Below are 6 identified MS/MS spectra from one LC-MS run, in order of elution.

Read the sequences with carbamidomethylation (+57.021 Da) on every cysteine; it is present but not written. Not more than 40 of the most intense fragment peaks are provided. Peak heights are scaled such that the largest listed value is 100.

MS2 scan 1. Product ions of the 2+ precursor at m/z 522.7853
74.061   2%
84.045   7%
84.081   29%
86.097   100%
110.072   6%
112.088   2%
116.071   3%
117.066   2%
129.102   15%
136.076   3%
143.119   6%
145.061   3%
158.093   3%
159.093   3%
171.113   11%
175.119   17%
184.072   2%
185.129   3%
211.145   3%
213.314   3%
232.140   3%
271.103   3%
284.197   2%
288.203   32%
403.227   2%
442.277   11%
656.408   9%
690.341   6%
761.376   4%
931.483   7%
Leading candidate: IGLATADDIR (high, 90%)
Molecular formula: C44H77N13O16
Mass error: -4.9 ppm
Observed mass: 1043.556 Da
Identified fragments: 86.097 [immonium L/I]; 288.203 [y2]; 175.119 [y1]; 171.113 [b2]; 931.483 [y9]; 690.341 [y6]; 143.119 [a2]; 761.376 [y7]; 158.093 [y1-NH3]; 185.129 [internal LA]; 284.197 [b3]; 403.227 [y3]; 112.088 [immonium R-NH3]; 74.061 [immonium T]

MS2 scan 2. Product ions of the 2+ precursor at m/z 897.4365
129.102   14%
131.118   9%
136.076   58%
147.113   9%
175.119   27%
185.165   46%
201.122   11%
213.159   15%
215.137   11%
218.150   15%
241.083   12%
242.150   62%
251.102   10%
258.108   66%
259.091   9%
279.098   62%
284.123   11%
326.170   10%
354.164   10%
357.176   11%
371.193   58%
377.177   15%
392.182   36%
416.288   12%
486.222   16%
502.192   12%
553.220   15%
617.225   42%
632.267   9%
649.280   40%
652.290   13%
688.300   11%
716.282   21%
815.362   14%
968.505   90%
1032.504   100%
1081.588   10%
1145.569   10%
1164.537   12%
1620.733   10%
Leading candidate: YDIQEIPADM[Oxidation]ADVVAK (high, 90%)
Molecular formula: C78H124N18O28S
Mass error: +1.7 ppm
Observed mass: 1792.858 Da
Identified fragments: 1032.504 [y10]; 968.505 [y10-CH4SO]; 279.098 [b2]; 136.076 [immonium Y]; 371.193 [internal IQE]; 617.225 [internal PADM[Oxidation]AD]; 649.280 [b5]; 392.182 [b3]; 486.222 [internal DIQE]; 218.150 [y2]; 129.102 [y1-H2O]; 502.192 [internal PADM[Oxidation]A]; 416.288 [y4]; 357.176 [internal DIQ]; 201.122 [y2-NH3]; 284.123 [internal PAD]; 251.102 [a2]; 1081.588 [y11-CH4SO]; 147.113 [y1]

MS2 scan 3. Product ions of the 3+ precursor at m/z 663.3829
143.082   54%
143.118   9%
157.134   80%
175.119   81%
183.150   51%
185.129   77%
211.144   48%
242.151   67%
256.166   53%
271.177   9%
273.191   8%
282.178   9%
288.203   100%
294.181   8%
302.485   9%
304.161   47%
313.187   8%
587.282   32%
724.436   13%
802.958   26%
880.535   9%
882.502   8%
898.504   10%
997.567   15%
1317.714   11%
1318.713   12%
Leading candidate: AALQPLAGGLTDRPPIELR (high, 90%)
Molecular formula: C88H150N26O26
Mass error: +2.7 ppm
Observed mass: 1987.127 Da
Identified fragments: 288.203 [y2]; 175.119 [y1]; 157.134 [internal AL-CO]; 185.129 [internal AL]; 242.151 [internal LQ]; 143.082 [b2]; 256.166 [b3]; 183.150 [internal PL-CO]; 211.144 [internal PL]; 802.958 [y15²⁺]; 724.436 [y6]; 898.504 [b18-H2O²⁺]; 880.535 [y7]; 282.178 [internal PLA]; 271.177 [y2-NH3]; 313.187 [internal ALQ]

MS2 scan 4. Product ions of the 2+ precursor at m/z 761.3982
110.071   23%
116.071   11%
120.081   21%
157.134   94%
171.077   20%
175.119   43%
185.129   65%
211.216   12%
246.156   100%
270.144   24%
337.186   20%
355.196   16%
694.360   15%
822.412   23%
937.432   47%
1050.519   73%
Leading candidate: AITSVLDQFSVDAR (very high, 99%)
Molecular formula: C66H108N18O23
Mass error: -1.1 ppm
Observed mass: 1520.782 Da
Identified fragments: 246.156 [y2]; 157.134 [a2]; 1050.519 [y9]; 185.129 [b2]; 937.432 [y8]; 175.119 [y1]; 822.412 [y7]; 120.081 [immonium F]; 355.196 [b4-H2O]

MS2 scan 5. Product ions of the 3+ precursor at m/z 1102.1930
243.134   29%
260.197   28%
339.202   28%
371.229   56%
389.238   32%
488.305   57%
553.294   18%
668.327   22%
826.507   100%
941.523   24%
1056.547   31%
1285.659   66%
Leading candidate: IEEDGTPVLNEDYASSAEVTQDDPQIVEIK (high, 90%)
Molecular formula: C141H222N34O57
Mass error: +1.6 ppm
Observed mass: 3303.557 Da
Identified fragments: 826.507 [y7]; 1285.659 [y11]; 488.305 [y4]; 371.229 [y3-H2O]; 389.238 [y3]; 1056.547 [y9]; 243.134 [b2]; 260.197 [y2]; 339.202 [internal PQI]; 941.523 [y8]; 668.327 [internal PVLNED]; 553.294 [internal PVLNE]

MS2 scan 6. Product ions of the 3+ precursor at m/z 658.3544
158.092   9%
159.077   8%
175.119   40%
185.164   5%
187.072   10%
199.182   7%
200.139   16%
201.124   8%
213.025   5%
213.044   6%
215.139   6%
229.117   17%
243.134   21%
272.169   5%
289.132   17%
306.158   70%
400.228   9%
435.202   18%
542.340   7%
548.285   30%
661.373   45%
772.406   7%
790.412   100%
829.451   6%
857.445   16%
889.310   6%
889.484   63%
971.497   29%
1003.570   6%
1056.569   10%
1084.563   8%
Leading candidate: RKDGLTGENLVELLEMR (very high, 99%)
Molecular formula: C83H145N25O28S
Mass error: +0.1 ppm
Observed mass: 1972.041 Da
Identified fragments: 790.412 [y6]; 306.158 [y2]; 889.484 [y7]; 661.373 [y5]; 175.119 [y1]; 548.285 [y4]; 971.497 [b9]; 243.134 [internal EL]; 435.202 [y3]; 229.117 [internal VE]; 289.132 [y2-NH3]; 857.445 [b8]; 187.072 [internal GE]; 400.228 [b3]; 158.092 [y1-NH3]; 159.077 [internal TG]; 1084.563 [b10]; 201.124 [internal VE-CO]; 772.406 [y6-H2O]; 215.139 [internal LT]; 829.451 [a8]

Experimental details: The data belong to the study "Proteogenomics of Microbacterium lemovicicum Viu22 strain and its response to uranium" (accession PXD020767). The sample analysed here came from Microbacterium sp. LEw-1055. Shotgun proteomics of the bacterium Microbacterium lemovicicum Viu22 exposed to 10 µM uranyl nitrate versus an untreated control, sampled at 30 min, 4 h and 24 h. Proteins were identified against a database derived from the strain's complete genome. The sample: strain: Viu22. The proteins underwent trypsin digestion. MS/MS acquired on Q Exactive HF.